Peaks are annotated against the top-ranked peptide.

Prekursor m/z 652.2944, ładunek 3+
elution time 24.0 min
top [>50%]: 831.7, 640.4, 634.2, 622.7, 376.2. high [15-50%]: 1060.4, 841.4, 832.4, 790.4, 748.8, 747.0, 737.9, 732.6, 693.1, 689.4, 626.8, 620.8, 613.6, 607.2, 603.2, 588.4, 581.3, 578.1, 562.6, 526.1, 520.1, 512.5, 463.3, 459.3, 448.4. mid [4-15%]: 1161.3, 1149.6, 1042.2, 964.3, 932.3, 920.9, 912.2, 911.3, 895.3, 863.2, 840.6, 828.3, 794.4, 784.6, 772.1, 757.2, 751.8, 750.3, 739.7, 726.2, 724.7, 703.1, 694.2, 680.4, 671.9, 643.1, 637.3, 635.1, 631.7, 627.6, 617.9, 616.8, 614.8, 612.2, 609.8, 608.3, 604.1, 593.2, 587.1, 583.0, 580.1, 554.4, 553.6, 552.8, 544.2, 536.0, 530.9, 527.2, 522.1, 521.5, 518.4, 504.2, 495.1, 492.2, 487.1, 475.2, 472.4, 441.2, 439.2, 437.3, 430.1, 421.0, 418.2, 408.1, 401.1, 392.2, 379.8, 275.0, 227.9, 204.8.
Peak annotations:
275.0 → b2
376.2 → y1
441.2 → b4-H2O
448.4 → y6++
463.3 → y2
495.1 → b9++
512.5 → y8++
530.9 → b10++
562.6 → y9++
578.1 → y3
581.3 → b11++
622.7 → b12-H2O++
626.8 → y10++
680.4 → b13-H2O++
689.4 → b13++
693.1 → y4
694.2 → y4 isotope
703.1 → b6
737.9 → b14-H2O++
747.0 → b14++
748.8 → y12++
790.4 → b15++
794.4 → y5
841.4 → y14++
895.3 → y6
920.9 → y15++
932.3 → b8
1060.4 → b10
1161.3 → b11
Match: NC(cam)PSPM(ox)QTGATTDDSK(tmt), secure
PTMs: carbamidomethylation on C2, oxidation on M6 and a TMT 6/10/11-plex tag on K16; Chemical formula: C74[13C]4H128N21[15N]O32S2; Matched intensity: 40%; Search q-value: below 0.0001; Source protein: ELAV-like protein 4 (ELAVL4, P26378); Position in protein: 35-50; Organism: Homo sapiens; Observed mass: 1953.861 Da

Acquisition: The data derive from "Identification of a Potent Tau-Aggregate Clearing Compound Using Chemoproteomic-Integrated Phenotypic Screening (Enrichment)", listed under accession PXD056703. Organism(s): Homo sapiens. Digestion was done with trypsin. Acquisition details: instrument Orbitrap Fusion Lumos, fragmentation CID. Expect fragment mass errors of up to 0.5 m/z.